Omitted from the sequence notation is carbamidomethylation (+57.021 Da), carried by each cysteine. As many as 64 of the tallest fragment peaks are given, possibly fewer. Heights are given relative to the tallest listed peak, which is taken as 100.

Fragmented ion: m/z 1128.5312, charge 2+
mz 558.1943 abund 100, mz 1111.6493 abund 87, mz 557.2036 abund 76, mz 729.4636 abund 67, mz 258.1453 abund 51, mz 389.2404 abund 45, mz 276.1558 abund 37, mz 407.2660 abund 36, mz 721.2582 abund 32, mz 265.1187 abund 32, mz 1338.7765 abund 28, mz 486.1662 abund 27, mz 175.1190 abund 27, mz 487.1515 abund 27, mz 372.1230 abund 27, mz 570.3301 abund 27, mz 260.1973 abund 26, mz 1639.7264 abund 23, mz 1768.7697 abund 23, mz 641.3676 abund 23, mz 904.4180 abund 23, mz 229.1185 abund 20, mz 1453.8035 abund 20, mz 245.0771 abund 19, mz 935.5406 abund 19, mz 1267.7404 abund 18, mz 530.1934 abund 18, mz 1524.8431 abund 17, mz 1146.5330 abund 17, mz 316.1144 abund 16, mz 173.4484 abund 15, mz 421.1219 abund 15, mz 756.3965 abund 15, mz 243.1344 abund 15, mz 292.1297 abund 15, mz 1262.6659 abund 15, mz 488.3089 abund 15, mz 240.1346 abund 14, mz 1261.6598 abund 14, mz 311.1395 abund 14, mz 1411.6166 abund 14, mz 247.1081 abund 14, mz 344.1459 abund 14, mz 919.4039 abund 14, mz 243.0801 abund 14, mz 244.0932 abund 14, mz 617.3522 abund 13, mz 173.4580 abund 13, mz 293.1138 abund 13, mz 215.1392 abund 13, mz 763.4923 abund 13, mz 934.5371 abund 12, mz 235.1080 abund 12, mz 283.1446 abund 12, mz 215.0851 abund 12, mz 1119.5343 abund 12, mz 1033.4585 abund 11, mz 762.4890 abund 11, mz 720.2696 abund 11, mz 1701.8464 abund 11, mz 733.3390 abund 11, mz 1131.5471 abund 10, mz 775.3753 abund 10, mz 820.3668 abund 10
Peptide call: EYTDNLENRFELDEVLEK
Match confidence: 0.90
Other candidates: nothing close
Mods: none
Molecular formula: C98H150N24O37
Calculated monoisotopic mass: 2255.0594 Da
Backbone bonds with an ion: 6 of 17
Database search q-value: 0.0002
Order not shown by the fragments: E1-Y2, T3-E11, L12-D13, E17-K18
Peak assignments: 258.1453 -> y2-18 | 265.1187 -> a2 | 276.1558 -> y2 | 293.1138 -> b2 | 389.2404 -> y3 | 488.3089 -> y4 | 617.3522 -> y5 | 820.3668 -> b13^2 | 1119.5343 -> p-18^2 | 1411.6166 -> b11 | 1639.7264 -> b13 | 1768.7697 -> b14

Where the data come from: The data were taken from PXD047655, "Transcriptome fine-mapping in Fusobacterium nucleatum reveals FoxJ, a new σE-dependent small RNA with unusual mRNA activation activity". The sample under study is from Fusobacterium nucleatum subsp. nucleatum ATCC 23726. Cleavage enzyme: trypsin. The instrument was Orbitrap Fusion, and the fragmentation method was HCD.